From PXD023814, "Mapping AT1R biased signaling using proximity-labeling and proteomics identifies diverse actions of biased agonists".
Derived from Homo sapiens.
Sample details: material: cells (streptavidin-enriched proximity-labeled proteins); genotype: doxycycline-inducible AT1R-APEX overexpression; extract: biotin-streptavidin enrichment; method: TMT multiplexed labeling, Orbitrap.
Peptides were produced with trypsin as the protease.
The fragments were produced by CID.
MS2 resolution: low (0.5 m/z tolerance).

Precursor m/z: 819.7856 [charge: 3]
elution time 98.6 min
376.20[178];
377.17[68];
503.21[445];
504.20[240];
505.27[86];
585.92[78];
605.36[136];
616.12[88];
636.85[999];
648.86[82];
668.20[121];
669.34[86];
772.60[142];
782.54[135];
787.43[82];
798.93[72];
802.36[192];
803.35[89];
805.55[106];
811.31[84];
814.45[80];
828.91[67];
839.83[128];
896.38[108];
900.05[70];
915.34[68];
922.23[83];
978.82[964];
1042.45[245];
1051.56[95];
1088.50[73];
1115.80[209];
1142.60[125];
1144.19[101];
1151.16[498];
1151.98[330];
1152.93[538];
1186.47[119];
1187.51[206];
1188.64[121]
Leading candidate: no confident match